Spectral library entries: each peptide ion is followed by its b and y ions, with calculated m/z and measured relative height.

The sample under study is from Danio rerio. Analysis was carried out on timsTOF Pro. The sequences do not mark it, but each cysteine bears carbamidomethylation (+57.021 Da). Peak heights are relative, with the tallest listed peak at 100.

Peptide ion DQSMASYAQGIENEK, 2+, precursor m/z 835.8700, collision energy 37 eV
1340.615 ... 6 (y12) | 1281.542 ... 15 (b12) | 1209.575 ... 11 (y11) | 1152.499 ... 6 (b11) | 1138.537 ... 22 (y10) |
1051.505 ... 13 (y9) | 1039.415 ... 5 (b10) | 982.393 ... 6 (b9) | 888.442 ... 43 (y8) | 854.335 ... 38 (b8) |
817.405 ... 43 (y7) | 783.298 ... 6 (b7) | 689.346 ... 61 (y6) | 632.325 ... 44 (y5) | 620.234 ... 23 (b6) |
533.202 ... 34 (b5) | 519.241 ... 98 (y4) | 462.165 ... 11 (b4) | 390.198 ... 41 (y3) | 331.125 ... 100 (b3) |
276.155 ... 12 (y2) | 244.093 ... 43 (b2)

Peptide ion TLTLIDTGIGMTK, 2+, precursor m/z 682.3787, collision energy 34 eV
1262.702 ... 2 (y12) | 1149.618 ... 26 (y11) | 1116.597 ... 2 (b11) | 1048.571 ... 24 (y10) | 935.487 ... 61 (y9) |
928.535 ... 2 (b9) | 822.403 ... 100 (y8) | 815.451 ... 4 (b8) | 758.429 ... 2 (b7) | 707.376 ... 32 (y7) |
657.382 ... 2 (b6) | 606.328 ... 31 (y6) | 549.307 ... 11 (y5) | 542.355 ... 11 (b5) | 436.222 ... 28 (y4) |
429.271 ... 24 (b4) | 379.201 ... 2 (y3) | 316.187 ... 36 (b3) | 248.160 ... 10 (y2) | 215.139 ... 12 (b2)

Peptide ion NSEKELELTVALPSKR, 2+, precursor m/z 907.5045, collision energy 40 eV
1355.789 ... 34 (y12) | 1327.710 ... 24 (b12) | 1226.747 ... 15 (y11) | 1214.626 ... 20 (b11) | 1143.589 ... 46 (b10) |
1113.663 ... 67 (y10) | 1044.521 ... 24 (b9) | 984.620 ... 24 (y9) | 943.473 ... 52 (b8) | 871.536 ... 18 (y8) |
830.389 ... 25 (b7) | 770.488 ... 42 (y7) | 701.346 ... 44 (b6) | 671.420 ... 67 (y6) | 600.383 ... 21 (y5) |
588.262 ... 34 (b5) | 487.299 ... 100 (y4) | 459.220 ... 28 (b4) | 390.246 ... 16 (y3) | 331.125 ... 11 (b3) |
303.214 ... 72 (y2)

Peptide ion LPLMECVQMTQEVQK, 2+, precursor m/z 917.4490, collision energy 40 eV
1510.670 ... 63 (y12) | 1379.629 ... 35 (y11) | 1250.587 ... 56 (y10) | 1090.556 ... 71 (y9) | 991.488 ... 51 (y8) |
971.469 ... 70 (b8) | 863.429 ... 76 (y7) | 843.410 ... 33 (b7) | 744.342 ... 86 (b6) | 732.389 ... 40 (y6) |
631.341 ... 65 (y5) | 584.311 ... 30 (b5) | 503.282 ... 94 (y4) | 455.269 ... 100 (b4) | 374.240 ... 95 (y3) |
324.228 ... 84 (b3) | 275.171 ... 65 (y2) | 211.144 ... 87 (b2)

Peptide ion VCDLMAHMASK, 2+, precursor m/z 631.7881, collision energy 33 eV
1163.501 ... 9 (y10) | 1116.464 ... 2 (b10) | 1029.431 ... 8 (b9) | 1003.470 ... 38 (y9) | 958.394 ... 14 (b8) |
888.443 ... 31 (y8) | 827.354 ... 19 (b7) | 775.359 ... 36 (y7) | 690.295 ... 9 (b6) | 644.318 ... 100 (y6) |
619.258 ... 9 (b5) | 573.281 ... 54 (y5) | 488.217 ... 15 (b4) | 436.222 ... 26 (y4) | 375.133 ... 58 (b3) |
305.182 ... 11 (y3) | 260.106 ... 13 (b2) | 234.145 ... 14 (y2)

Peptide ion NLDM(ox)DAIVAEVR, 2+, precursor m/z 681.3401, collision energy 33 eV
1134.546 ... 32 (y10) | 1019.519 ... 9 (y9) | 959.450 ... 9 (b9) | 888.413 ... 16 (b8) | 872.484 ... 25 (y8) |
789.345 ... 11 (b7) | 757.457 ... 18 (y7) | 686.420 ... 31 (y6) | 676.261 ... 9 (b6) | 605.224 ... 30 (b5) |
573.336 ... 100 (y5) | 490.197 ... 50 (b4) | 474.267 ... 70 (y4) | 403.230 ... 26 (y3) | 343.161 ... 52 (b3) |
274.187 ... 10 (y2) | 228.134 ... 22 (b2)

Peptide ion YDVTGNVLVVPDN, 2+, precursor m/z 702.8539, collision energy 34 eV
1126.610 ... 8 (y11) | 1060.567 ... 18 (b10) | 961.499 ... 14 (b9) | 862.430 ... 37 (b8) | 755.430 ... 19 (y7) |
749.346 ... 47 (b7) | 656.361 ... 18 (y6) | 650.278 ... 31 (b6) | 543.277 ... 28 (y5) | 536.235 ... 8 (b5) |
479.214 ... 34 (b4) | 444.209 ... 50 (y4) | 378.166 ... 19 (b3) | 345.140 ... 100 (y3) | 279.098 ... 9 (b2) |
248.088 ... 22 (y2)

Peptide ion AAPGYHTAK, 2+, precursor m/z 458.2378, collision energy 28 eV
773.394 ... 58 (y7) | 698.326 ... 54 (b7) | 676.341 ... 100 (y6) | 619.320 ... 57 (y5) | 456.257 ... 31 (y4) |
319.198 ... 46 (y3) | 218.150 ... 73 (y2)

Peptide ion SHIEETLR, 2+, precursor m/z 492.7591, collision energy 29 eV
897.479 ... 24 (y7) | 760.420 ... 51 (y6) | 647.336 ... 100 (y5) | 596.267 ... 68 (b5) | 518.293 ... 58 (y4) |
467.225 ... 28 (b4) | 389.251 ... 75 (y3) | 338.182 ... 53 (b3) | 225.098 ... 57 (b2)

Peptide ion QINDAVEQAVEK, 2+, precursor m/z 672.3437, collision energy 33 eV
1102.537 ... 21 (y10) | 988.495 ... 53 (y9) | 873.468 ... 22 (y8) | 802.430 ... 100 (y7) | 770.368 ... 11 (b7) |
703.362 ... 51 (y6) | 641.325 ... 21 (b6) | 574.320 ... 48 (y5) | 542.257 ... 36 (b5) | 471.220 ... 20 (b4) |
446.261 ... 37 (y4) | 375.224 ... 37 (y3) | 356.193 ... 21 (b3) | 276.155 ... 23 (y2) | 242.150 ... 49 (b2)

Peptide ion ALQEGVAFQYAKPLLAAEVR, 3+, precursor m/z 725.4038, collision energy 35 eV
1576.885 ... 4 (y14) | 1358.779 ... 16 (y12) | 1230.720 ... 11 (y11) | 1067.657 ... 12 (y10) | 996.620 ... 20 (y9) |
995.541 ... 6 (y18^2) | 944.484 ... 22 (b9) | 931.512 ... 16 (y17^2) | 868.525 ... 26 (y8) | 866.991 ... 47 (y16^2) |
838.480 ... 100 (y15^2) | 788.946 ... 54 (y14^2) | 771.472 ... 9 (y7) | 753.427 ... 23 (y13^2) | 669.357 ... 19 (b7) |
658.388 ... 26 (y6) | 615.864 ... 23 (y11^2) | 598.320 ... 11 (b6) | 545.304 ... 37 (y5) | 534.332 ... 29 (y10^2) |
498.814 ... 26 (y9^2) | 474.267 ... 18 (y4) | 442.230 ... 19 (b4) | 434.766 ... 36 (y8^2) | 403.230 ... 21 (y3) |
313.187 ... 12 (b3) | 274.187 ... 29 (y2)

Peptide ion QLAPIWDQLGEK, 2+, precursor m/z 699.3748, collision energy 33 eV
1269.684 ... 30 (y11) | 1156.600 ... 47 (y10) | 1085.563 ... 49 (y9) | 988.510 ... 78 (y8) | 875.426 ... 100 (y7) |
824.430 ... 41 (b7) | 709.403 ... 16 (b6) | 689.346 ... 11 (y6) | 574.320 ... 29 (y5) | 523.324 ... 13 (b5) |
446.261 ... 65 (y4) | 410.240 ... 53 (b4) | 333.177 ... 94 (y3) | 313.187 ... 35 (b3) | 276.155 ... 25 (y2) |
242.150 ... 61 (b2)

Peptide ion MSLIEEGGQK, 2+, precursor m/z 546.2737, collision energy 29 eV
960.500 ... 86 (y9) | 873.468 ... 100 (y8) | 760.384 ... 19 (y7) | 703.333 ... 95 (b6) | 647.299 ... 36 (y6) |
574.291 ... 36 (b5) | 518.257 ... 17 (y5) | 389.214 ... 71 (y4) | 332.193 ... 66 (y3) | 332.164 ... 37 (b3)